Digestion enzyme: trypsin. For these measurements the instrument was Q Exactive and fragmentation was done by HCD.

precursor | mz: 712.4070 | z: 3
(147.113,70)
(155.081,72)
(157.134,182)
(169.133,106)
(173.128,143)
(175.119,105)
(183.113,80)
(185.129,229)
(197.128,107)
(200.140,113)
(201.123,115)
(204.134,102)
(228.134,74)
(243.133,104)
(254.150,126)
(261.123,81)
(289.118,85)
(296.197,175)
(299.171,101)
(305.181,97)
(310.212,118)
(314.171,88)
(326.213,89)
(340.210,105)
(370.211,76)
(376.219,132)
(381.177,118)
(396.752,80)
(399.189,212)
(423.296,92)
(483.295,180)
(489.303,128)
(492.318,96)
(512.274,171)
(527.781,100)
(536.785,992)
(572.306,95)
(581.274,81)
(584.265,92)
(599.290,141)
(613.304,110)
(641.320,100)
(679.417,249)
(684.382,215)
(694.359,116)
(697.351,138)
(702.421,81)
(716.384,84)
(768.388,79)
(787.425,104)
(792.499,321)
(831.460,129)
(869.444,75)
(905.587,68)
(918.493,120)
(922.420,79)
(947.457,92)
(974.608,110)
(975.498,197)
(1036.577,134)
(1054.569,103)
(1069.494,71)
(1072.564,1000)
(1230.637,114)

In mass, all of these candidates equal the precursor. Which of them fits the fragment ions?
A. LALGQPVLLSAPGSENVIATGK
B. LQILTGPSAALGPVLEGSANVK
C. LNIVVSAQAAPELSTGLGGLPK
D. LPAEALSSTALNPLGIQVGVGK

(A)

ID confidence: high
Peak assignments: 147.113 [y1 +K], 204.134 [y2 +G], 305.181 [y3 +T], 376.219 [y4 +A], 489.303 [y5 +I], 702.421 [y7 +NV], 831.460 [y8 +E], 918.493 [y9 +S], 975.498 [y10 +G], 1072.564 [y11 +P], 536.785 [y11^2], 572.306 [y12^2 +A], 1230.637 [y13 +S], 185.129 [b2 +LA], 483.295 [b5 +LGQ], 679.417 [b7 +PV], 792.499 [b8 +L], 905.587 [b9 +L], 1054.569 [y11-H2O], 527.781 [y11-H2O^2], 974.608 [b10-H2O], 157.134 [a2], 155.081 [internal PG], 169.133 [internal PV-CO], 173.128 [internal LS-CO], 183.113 [internal LS-H2O], 197.128 [internal PV], 201.123 [internal LS], 299.171 [internal LGQ], 310.212 [internal PVL], 370.211 [internal ALGQ], 423.296 [internal PVLL], 584.265 [internal PGSENV]